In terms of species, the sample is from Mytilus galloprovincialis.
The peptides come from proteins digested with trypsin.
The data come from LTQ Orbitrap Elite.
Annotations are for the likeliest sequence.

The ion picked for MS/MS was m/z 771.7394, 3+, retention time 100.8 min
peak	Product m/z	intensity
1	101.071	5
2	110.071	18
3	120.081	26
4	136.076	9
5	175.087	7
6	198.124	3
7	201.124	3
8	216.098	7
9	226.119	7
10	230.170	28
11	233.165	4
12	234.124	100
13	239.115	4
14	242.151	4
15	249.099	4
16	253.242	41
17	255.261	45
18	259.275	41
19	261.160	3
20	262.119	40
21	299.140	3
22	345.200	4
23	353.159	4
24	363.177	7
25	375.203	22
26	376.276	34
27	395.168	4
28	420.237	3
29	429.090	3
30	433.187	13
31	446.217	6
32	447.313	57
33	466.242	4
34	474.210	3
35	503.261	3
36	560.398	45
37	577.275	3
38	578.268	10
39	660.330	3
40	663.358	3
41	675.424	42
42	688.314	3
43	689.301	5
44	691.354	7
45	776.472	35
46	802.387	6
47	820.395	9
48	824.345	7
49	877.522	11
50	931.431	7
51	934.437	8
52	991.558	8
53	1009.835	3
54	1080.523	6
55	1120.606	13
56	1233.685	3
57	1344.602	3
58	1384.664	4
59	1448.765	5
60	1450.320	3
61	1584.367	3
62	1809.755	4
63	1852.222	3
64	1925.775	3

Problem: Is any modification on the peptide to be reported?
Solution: Yes. On the peptide: a TMT 6/10/11-plex tag on K18.

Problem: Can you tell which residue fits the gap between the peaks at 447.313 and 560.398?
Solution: A residue mass of 113.084, that of leucine or isoleucine (L/I), matches the observed gap of 113.085.

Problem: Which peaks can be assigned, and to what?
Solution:
376.276 y1+ +K(+229.16)
447.313 y2+ +A
560.398 y3+ +L
675.424 y4+ +D
776.472 y5+ +T
877.522 y6+ +T
991.558 y7+ +N
1120.606 y8+ +E
1233.685 y9+ +I
262.119 b2+ +NF
375.203 b3+ +I
503.261 b4+ +Q
1080.523 b9+
234.124 a2+
198.124 int QP-CO
216.098 int TN
226.119 int QP
233.165 int FI-CO
239.115 int HT
242.151 int IQ
261.160 int FI
353.159 int HTN
363.177 int PQH
466.242 int HTNI
578.268 int PQHTN
691.354 int PQHTNI
101.071 imm. Q
110.071 imm. H
120.081 imm. F
230.170 tag ion

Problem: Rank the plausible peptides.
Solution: NFIQPQHTNIENTTDLAK(+229.16) (prob. 99%)

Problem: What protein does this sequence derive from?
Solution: Amine oxidase domain-containing protein (MGAL_10B084711, A0A8B6G0C0), residues 334 to 351.

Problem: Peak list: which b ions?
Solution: b2, b3, b4 and b9.